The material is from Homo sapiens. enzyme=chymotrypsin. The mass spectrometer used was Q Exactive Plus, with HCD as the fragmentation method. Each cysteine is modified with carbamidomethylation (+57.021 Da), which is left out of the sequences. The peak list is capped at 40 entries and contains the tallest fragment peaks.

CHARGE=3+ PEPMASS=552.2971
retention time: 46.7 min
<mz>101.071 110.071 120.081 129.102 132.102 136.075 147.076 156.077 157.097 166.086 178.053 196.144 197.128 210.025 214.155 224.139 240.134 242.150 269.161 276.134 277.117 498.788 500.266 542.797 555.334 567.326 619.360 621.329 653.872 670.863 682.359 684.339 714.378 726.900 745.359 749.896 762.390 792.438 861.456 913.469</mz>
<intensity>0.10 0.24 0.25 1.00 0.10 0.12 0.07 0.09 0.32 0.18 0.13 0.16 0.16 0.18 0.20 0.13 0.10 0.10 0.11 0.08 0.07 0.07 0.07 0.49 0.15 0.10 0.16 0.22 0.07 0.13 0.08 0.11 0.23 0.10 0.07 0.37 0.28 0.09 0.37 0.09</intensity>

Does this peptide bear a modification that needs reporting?
No modifications to list.

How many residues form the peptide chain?
Peptide length = 16 residues.

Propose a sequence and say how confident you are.
GVASVAEKTKEQASHL [confident, 99%]

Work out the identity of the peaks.
129.102 a(2); 749.896 y(14)++; 157.097 b(2); 762.390 b(15)++; 110.071 immonium H; 714.378 y(13)++; 621.329 y(11)++; 670.863 y(12)++; 269.161 y(2); 101.071 immonium Q; 132.102 y(1); 913.469 y(8); 500.266 y(14)+++